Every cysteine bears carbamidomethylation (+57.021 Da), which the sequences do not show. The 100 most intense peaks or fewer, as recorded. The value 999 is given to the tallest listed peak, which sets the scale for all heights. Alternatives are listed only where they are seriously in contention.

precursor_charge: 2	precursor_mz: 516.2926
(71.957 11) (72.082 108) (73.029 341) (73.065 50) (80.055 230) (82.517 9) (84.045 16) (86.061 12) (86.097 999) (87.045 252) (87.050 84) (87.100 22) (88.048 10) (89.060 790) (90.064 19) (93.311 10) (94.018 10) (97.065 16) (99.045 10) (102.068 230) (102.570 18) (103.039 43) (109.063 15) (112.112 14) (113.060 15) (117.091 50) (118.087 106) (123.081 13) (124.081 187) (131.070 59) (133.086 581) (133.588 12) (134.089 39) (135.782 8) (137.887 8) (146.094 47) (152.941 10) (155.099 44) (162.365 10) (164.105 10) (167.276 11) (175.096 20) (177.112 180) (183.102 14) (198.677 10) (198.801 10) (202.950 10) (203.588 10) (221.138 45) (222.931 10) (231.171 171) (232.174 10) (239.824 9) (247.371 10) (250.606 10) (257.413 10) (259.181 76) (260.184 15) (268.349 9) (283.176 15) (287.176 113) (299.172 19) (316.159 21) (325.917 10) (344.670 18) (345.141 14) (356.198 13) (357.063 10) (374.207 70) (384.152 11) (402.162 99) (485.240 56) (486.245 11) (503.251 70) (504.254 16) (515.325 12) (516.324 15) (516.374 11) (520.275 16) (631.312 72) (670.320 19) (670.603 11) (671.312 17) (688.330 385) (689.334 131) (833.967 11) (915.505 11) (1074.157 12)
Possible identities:
1. (+26)-IFSEQGLLV | fairly high
PTMs: an acetaldehyde adduct on the N-terminus; Calculated monoisotopic mass: 1030.5699 Da; Cleavages seen: 7 of 8; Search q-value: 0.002; Protein match: Slr2005 protein (slr2005, P73222); Position in protein: 253-261; Order not shown by the fragments: I1-F2
Assigned peaks: 86.10 -> L/I immonium | 688.33 -> b6 | 231.17 -> y2 | 689.33 -> b6 iso1 | 287.18 -> b2 | 72.08 -> V immonium | 118.09 -> y1 | 402.16 -> internal SEQG | 259.18 -> a2 | 631.31 -> b5 | 374.21 -> b3 | 503.25 -> b4 | 485.24 -> b4-H2O | 87.10 -> L/I immonium iso1 | 670.32 -> b6-H2O | 299.17 -> internal QGL | 504.25 -> b4 iso1 | 84.05 -> E-H2O immonium | 260.18 -> a2 iso1 | 112.11 -> a1 | 345.14 -> internal SEQ | 356.20 -> b3-H2O | 486.25 -> b4-H2O iso1 | 232.17 -> y2 iso1

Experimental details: Taxon: Synechocystis sp. PCC 6803 substr. GT-I. Conditions of this sample: strain: PCC 6803 substrain GT-I; material: cells; medium: BG-11; setting: turbidostat photobioreactor, artificial day-night light regime, 7% CO2. enzyme=trypsin. The spectra come from Q Exactive HF, and fragmentation was by HCD.